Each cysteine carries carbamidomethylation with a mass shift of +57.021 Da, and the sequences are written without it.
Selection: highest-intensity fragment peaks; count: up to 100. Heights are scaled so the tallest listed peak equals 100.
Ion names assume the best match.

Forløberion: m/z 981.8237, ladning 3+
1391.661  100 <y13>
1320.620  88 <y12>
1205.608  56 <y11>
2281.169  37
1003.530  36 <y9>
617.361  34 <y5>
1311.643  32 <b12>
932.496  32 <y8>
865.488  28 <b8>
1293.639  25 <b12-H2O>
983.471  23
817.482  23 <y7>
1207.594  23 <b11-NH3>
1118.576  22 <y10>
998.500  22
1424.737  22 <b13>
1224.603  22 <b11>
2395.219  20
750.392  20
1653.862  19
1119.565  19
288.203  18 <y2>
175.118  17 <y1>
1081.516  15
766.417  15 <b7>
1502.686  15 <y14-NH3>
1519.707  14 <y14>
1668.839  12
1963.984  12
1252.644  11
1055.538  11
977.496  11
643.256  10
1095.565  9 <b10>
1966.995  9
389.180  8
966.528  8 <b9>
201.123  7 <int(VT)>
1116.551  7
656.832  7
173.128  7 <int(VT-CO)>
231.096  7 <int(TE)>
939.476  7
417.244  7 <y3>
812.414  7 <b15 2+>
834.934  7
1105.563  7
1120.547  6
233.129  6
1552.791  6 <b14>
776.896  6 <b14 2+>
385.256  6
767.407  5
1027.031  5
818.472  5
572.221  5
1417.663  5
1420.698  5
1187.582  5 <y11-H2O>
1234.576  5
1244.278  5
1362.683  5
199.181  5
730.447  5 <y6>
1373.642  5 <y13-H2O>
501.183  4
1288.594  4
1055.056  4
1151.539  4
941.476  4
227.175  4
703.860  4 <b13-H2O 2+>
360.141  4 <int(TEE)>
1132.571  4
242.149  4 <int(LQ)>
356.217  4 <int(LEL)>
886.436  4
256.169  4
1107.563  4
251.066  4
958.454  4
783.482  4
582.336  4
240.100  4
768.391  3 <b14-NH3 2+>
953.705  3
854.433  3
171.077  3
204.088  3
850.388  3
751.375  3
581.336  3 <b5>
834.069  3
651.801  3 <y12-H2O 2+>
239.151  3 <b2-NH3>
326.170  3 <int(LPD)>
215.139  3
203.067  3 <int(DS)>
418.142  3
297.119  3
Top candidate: VRLPDGQVTEESLQADSDADSISLELR, 99%
Chemical formula: C122H203N35O49
Monoisotopic mass: 2942.4469 Da
Precursor error: +0.8 ppm
Share of listed intensity explained: 62%
Bonds covered: 20 of 26
Protein match: Out at first protein homolog (OAF, Q86UD1)
Organism: Homo sapiens

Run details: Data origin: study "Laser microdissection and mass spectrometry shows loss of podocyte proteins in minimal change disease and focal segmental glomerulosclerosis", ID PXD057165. The sample was taken from Homo sapiens. Recorded for this sample: material: kidney glomeruli (laser-microdissected, FFPE biopsy); clinical group: membranous nephropathy. Proteins were cut into peptides with trypsin. MS used: Q Exactive.